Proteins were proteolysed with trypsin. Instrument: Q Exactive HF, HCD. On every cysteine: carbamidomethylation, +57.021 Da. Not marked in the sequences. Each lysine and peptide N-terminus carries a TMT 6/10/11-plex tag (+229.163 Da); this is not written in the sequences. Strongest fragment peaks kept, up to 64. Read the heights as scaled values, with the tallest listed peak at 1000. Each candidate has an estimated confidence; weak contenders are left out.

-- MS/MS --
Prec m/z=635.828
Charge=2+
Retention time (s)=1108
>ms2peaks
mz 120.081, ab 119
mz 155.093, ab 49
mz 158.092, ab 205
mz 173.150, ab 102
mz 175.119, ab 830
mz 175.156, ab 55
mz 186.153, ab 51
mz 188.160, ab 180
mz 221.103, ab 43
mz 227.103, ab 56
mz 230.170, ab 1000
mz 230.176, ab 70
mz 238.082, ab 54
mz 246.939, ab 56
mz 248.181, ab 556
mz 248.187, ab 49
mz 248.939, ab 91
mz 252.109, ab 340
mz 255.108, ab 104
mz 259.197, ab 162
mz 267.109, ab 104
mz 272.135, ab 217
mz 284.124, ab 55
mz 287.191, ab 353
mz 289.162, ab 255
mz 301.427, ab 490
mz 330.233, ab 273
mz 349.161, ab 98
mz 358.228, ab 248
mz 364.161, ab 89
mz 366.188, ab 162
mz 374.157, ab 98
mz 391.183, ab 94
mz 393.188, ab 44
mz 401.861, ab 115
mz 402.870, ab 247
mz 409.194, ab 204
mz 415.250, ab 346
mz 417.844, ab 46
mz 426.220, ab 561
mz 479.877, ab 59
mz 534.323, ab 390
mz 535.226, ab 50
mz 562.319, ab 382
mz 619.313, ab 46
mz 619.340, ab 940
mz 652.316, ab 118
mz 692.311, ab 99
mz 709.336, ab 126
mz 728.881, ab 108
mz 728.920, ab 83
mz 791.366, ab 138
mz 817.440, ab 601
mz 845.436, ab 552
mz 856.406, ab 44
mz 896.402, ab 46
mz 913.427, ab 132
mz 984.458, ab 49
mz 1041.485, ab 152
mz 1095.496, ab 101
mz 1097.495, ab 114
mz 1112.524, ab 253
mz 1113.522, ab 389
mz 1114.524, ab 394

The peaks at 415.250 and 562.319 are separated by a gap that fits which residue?
Delta = 147.069; match: phenylalanine (F) (residue mass 147.068).

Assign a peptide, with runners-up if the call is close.
GAGFGPEHNR
Probability correct: 0.99
Other candidates: -

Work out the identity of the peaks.
* 120.081 = imm F
* 158.092 = y1-NH3
* 175.119 = y1
* 227.103 = internal-PE
* 230.170 = intact tag
* 252.109 = internal-HN
* 259.197 = a1
* 267.109 = internal-EH
* 272.135 = y2-NH3
* 284.124 = internal-GPE
* 287.191 = b1
* 289.162 = y2
* 330.233 = a2
* 358.228 = b2
* 364.161 = internal-PEH
* 409.194 = y3-NH3
* 415.250 = b3
* 426.220 = y3
* 534.323 = a4
* 562.319 = b4
* 619.340 = b5
* 652.316 = y5
* 692.311 = y6-NH3
* 709.336 = y6
* 817.440 = a7
* 845.436 = b7
* 856.406 = y7
* 896.402 = y8-NH3
* 913.427 = y8
* 984.458 = y9